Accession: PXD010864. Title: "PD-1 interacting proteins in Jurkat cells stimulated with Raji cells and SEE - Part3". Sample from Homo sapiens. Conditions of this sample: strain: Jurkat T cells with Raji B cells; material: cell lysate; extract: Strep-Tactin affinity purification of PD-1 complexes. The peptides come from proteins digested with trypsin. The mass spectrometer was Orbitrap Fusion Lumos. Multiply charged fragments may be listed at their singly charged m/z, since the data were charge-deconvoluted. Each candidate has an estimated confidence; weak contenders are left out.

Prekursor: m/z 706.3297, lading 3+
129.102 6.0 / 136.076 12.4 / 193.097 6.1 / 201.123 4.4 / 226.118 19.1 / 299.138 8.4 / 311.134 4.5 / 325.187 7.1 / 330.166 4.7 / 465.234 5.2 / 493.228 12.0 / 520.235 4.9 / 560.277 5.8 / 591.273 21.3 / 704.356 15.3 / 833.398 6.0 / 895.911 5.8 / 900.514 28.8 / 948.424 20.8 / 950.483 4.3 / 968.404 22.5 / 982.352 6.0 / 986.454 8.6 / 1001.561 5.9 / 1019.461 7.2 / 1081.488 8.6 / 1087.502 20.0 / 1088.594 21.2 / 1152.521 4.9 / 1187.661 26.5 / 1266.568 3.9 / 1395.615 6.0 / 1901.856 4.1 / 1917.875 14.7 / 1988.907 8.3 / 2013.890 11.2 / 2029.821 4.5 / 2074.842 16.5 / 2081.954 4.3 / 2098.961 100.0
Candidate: QAQQERDELADEIANSS[Formyl]GK
Probability correct: 45%
Not ruled out: QAQQERDELADEIANS[Formyl]SGK, 40%
Annotated peaks (best match):
129.102 6.0 = y1-H2O / 136.076 12.4 = n/a / 193.097 6.1 = n/a / 201.123 4.4 = n/a / 226.118 19.1 = n/a / 299.138 8.4 = n/a / 311.134 4.5 = b3-NH3 / 325.187 7.1 = n/a / 330.166 4.7 = n/a / 465.234 5.2 = n/a / 493.228 12.0 = n/a / 520.235 4.9 = y5 / 560.277 5.8 = n/a / 591.273 21.3 = y6 / 704.356 15.3 = y7 / 833.398 6.0 = y8 / 895.911 5.8 = n/a / 900.514 28.8 = n/a / 948.424 20.8 = y9 / 950.483 4.3 = n/a / 968.404 22.5 = b8-NH3 / 982.352 6.0 = n/a / 986.454 8.6 = y18-NH3²⁺ / 1001.561 5.9 = n/a / 1019.461 7.2 = y10 / 1081.488 8.6 = b9-NH3 / 1087.502 20.0 = n/a / 1088.594 21.2 = n/a / 1152.521 4.9 = b10-NH3 / 1187.661 26.5 = n/a / 1266.568 3.9 = b11-H2O / 1395.615 6.0 = b12-H2O / 1901.856 4.1 = n/a / 1917.875 14.7 = y17 / 1988.907 8.3 = y18 / 2013.890 11.2 = n/a / 2029.821 4.5 = n/a / 2074.842 16.5 = n/a / 2081.954 4.3 = n/a / 2098.961 100.0 = n/a